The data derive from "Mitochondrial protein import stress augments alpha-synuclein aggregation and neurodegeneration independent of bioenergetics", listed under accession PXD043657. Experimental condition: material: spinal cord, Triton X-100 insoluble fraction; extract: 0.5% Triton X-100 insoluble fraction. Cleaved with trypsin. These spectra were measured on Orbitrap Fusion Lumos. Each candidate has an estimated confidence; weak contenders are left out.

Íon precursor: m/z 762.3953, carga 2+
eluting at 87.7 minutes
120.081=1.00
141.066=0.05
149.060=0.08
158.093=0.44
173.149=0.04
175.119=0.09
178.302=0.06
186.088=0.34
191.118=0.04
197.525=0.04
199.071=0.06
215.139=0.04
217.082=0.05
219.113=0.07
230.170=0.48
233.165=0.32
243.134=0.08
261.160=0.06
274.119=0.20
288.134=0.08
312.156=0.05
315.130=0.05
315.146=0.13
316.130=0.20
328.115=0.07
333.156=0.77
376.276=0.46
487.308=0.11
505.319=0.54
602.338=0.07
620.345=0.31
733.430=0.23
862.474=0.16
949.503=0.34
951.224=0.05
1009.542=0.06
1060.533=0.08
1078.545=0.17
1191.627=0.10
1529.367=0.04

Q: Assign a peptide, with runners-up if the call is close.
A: NAFLESELDEK[TMT6plex], probability 0.99

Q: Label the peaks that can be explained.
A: 120.081 immonium F, 158.093 a2+, 186.088 b2+, 191.118 AF-CO internal, 199.071 ES-H2O internal, 215.139 LE-CO internal, 217.082 ES internal, 219.113 AF internal, 230.170 whole tag, 233.165 FL-CO internal, 243.134 LE internal, 261.160 FL internal, 315.146 b3-H2O+, 316.130 b3-NH3+, 333.156 b3+, 376.276 y1+, 487.308 y2-H2O+, 505.319 y2+, 602.338 y3-H2O+, 620.345 y3+, 733.430 y4+, 862.474 y5+, 949.503 y6+, 1060.533 y7-H2O+, 1078.545 y7+, 1191.627 y8+

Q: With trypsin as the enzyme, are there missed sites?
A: There are none.

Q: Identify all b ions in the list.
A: b2 and b3.

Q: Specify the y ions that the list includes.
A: y1, y2, y3, y4, y5, y6, y7 and y8.

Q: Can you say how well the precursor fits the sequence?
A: m/z calculated: 762.3932. Resulting error: +2.8 ppm.